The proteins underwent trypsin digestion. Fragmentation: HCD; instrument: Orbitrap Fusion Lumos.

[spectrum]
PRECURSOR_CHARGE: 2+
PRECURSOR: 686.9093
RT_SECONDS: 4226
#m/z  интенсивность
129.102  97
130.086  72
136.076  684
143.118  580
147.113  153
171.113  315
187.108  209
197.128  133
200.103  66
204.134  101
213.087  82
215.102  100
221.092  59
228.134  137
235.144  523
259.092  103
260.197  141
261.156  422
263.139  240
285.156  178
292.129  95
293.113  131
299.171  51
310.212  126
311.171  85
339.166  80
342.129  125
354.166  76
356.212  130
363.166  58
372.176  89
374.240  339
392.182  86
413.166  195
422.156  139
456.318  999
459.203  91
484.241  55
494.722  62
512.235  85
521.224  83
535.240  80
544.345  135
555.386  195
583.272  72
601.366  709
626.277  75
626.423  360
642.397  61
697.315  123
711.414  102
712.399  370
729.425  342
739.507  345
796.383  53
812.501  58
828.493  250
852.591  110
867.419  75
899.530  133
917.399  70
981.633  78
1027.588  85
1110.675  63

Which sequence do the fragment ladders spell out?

The precursor ion (m/z 686.9093, charge 2+) has a neutral mass of 1371.804 Da.

From a start of water plus a proton (19.018), the y ions read from the C-terminal end:
y1 147.113: +128.095 = K
y2 260.197: +113.084 = L/I
y4 456.318: +196.121 = a gap that could be P + V
y5 555.386: +99.068 = V
y6 626.423: +71.037 = A
y7 739.507: +113.084 = L/I
y8 852.591: +113.084 = L/I
y9 981.633: +129.042 = E
y10 1110.675: +129.042 = E
From the last y ion up to MH+: 262.14 = a gap that could be V + Y

The b ladder begins at 1.007 (a proton) and is read from the N-terminus:
b2 263.139: +262.132 = a gap that could be V + Y
b3 392.182: +129.043 = E
b4 521.224: +129.042 = E

Result: [262.132 Da]EELLAV[196.121 Da]LK, incomplete where a mass is shown. Any L could be I.

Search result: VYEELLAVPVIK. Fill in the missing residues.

VY accounts for the 262.132 gap (calc. 262.132).
PV accounts for the 196.121 gap (calc. 196.121).
Total: 1371.801 Da calculated, 1371.804 Da from the precursor.

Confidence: very high, 99%
Identified fragments:
m/z 456.318: y4
m/z 136.076: immonium Y
m/z 235.144: a2
m/z 626.423: y6
m/z 739.507: y7
m/z 263.139: b2
m/z 555.386: y5
m/z 147.113: y1
m/z 260.197: y2
m/z 422.156: int. YEE
m/z 310.212: int. PVI
m/z 852.591: y8
m/z 129.102: y1-H2O
m/z 372.176: int. EEL
m/z 392.182: b3
m/z 521.224: b4
m/z 535.240: int. YEEL
m/z 981.633: y9
m/z 354.166: int. EEL-H2O
m/z 130.086: y1-NH3
m/z 1110.675: y10